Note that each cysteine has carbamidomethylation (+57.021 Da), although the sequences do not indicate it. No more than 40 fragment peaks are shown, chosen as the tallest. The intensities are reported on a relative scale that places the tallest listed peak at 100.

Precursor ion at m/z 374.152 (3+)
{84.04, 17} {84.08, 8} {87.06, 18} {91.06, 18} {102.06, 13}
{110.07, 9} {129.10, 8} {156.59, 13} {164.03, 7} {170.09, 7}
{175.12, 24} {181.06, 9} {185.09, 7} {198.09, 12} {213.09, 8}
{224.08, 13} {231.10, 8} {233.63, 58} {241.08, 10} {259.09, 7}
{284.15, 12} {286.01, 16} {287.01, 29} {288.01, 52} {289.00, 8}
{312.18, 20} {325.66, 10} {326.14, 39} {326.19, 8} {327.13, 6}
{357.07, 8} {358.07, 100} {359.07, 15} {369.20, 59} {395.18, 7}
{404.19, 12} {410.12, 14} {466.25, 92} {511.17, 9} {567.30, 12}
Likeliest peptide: S(+79.97)QEETPGHR (prob. 0.99)
Modifications: phosphorylation on S1
Share of listed intensity explained: 49%
Protein match: VGF nerve growth factor inducible (VGF, F6QHR1)
Protein's organism: Macaca mulatta
Measured neutral mass: 1119.434 Da
Residues whose order the peaks leave open: S1-E4
Explained peaks:
  175.12 y1
  312.18 y2
  156.59 y2^2+
  369.20 y3
  466.25 y4
  233.63 y4^2+
  567.30 y5
  284.15 y5^2+
  404.19 y7-H2O^2+
  198.09 b2-H3PO4
  327.13 b3-H3PO4
  213.09 ET-H2O internal
  231.10 ET internal
  241.08 EE-H2O internal
  259.09 EE internal
  84.04 Imm-E-H2O
  102.06 Imm-E
  110.07 Imm-H

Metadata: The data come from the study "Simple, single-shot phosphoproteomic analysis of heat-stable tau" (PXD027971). Species in the dataset: Macaca mulatta and Rattus norvegicus. Recorded for this sample: material: dorsolateral prefrontal cortex; time: 7 years of age; age group: young; extract: heat-stable fraction, TiO2 phosphopeptide enrichment. Digested with trypsin. Which instrument? Q Exactive.